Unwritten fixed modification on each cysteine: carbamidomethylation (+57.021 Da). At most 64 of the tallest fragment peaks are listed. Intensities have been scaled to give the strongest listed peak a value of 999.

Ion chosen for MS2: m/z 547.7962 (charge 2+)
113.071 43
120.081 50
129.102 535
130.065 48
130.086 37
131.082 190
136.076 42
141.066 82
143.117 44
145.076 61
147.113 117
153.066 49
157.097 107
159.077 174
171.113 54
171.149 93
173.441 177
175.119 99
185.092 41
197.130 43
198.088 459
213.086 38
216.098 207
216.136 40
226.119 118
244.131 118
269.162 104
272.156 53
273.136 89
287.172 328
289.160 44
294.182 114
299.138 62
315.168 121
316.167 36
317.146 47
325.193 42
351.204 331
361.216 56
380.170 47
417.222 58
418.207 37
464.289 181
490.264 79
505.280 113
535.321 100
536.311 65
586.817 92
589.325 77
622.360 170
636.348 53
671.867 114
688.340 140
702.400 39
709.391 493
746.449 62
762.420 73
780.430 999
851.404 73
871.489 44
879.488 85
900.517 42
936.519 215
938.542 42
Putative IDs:
  ASGVASSALGFK - high, 99%
Mods: none
Matched intensity: 69%
Bond coverage: 10 of 11
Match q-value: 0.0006
Observed mass: 1093.578 Da
Order not fixed by the main ion series: A1-S2
Annotation: {"imm F": 120.081, "y1-H2O": 129.102, "y1-NH3": 130.086, "a2": 131.082, "b2-H2O": 141.066, "int(VA-CO)": 143.117, "y1": 147.113, "int(GV)": 157.097, "b2": 159.077, "int(VA)": 171.113, "b3-H2O": 198.088, "b3": 216.098, "int(SGV-H2O)": 226.119, "int(SGV)": 244.131, "a4": 287.172, "y2": 294.182, "b4": 315.168, "int(ASSA)": 317.146, "y3": 351.204, "y4": 464.289, "y5": 535.321, "y6": 622.360, "y7": 709.391, "y8-H2O": 762.420, "y8": 780.430, "y9": 879.488, "y10": 936.519}

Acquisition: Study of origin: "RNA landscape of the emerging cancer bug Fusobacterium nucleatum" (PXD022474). The sample originates from Fusobacterium nucleatum subsp. nucleatum ATCC 23726. Recorded for this sample: strain: ATCC 23726. Enzymatic digestion was performed using trypsin. Precursors were fragmented using HCD; instrument: Orbitrap Fusion.